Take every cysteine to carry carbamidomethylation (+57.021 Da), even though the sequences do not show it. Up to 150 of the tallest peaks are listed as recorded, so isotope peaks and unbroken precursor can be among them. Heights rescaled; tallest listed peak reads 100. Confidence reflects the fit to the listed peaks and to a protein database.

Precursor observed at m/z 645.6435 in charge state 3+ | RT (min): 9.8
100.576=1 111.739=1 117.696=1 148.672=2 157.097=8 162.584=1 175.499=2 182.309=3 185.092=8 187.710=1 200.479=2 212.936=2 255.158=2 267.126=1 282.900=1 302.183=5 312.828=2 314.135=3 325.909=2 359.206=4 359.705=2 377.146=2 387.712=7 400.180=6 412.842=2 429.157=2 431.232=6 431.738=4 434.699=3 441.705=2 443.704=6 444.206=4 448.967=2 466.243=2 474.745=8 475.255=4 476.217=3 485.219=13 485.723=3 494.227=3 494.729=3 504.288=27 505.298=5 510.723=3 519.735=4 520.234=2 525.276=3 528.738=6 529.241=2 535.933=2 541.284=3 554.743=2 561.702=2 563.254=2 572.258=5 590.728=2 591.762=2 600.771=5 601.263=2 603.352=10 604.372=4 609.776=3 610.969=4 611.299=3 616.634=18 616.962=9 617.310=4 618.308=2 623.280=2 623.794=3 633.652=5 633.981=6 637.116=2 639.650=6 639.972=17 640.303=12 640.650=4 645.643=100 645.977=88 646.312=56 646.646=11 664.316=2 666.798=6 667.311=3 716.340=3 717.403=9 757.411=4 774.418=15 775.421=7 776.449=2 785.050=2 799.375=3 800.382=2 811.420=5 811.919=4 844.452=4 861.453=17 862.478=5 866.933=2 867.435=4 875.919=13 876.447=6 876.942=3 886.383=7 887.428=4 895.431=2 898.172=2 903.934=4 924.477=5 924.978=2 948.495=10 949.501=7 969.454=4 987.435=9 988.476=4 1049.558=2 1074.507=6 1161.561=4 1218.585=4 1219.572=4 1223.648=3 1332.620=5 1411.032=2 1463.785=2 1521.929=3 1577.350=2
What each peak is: 157.097 [a2]; 185.092 [b2]; 302.183 [y5^2]; 314.135 [b3]; 359.206 [y6^2]; 359.705 [y6^2 13C]; 387.712 [y7^2]; 400.180 [b7^2]; 431.232 [y8^2]; 431.738 [y8^2 13C]; 434.699 [b8-H2O^2]; 443.704 [b8^2]; 444.206 [b8^2 13C]; 474.745 [y9^2]; 485.219 [b9-H2O^2]; 485.723 [b9-H2O^2 13C]; 494.227 [b9^2]; 494.729 [b9^2 13C]; 504.288 [y4]; 525.276 [y10^2]; 528.738 [b10-H2O^2]; 529.241 [b10-H2O^2 13C]; 572.258 [b11-H2O^2]; 600.771 [b12-H2O^2]; 601.263 [b12-NH3^2]; 603.352 [y5]; 609.776 [b12^2]; 616.634 [y17^3]; 639.650 [parent-H2O^3]; 639.972 [parent-NH3^3]; 640.303 [parent-NH3^3 13C]; 645.643 [parent^3]; 645.977 [parent^3 13C]; 646.312 [parent^3 13C2]; 646.646 [parent^3 13C3]; 666.798 [b13^2]; 717.403 [y6]; 774.418 [y7]; 775.421 [y7 13C]; 861.453 [y8]; 875.919 [y16^2]; 886.383 [b8]; 948.495 [y9]; 949.501 [y9 13C]; 987.435 [b9]
Ranked matches:
1) SPEAREESTSSGNVSNRK - 99%
Formula: C75H127N27O33 | Theoretical neutral mass: 1933.9090 Da | Precursor error: -0.1 ppm | Share of listed intensity explained: 71% | Source protein: Transcription elongation factor A protein 1 (TCEA1, P23193) | Position in protein: 100-117 | Protein's organism: Homo sapiens

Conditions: The sample was prepared from Homo sapiens. Method used for fragmentation: HCD.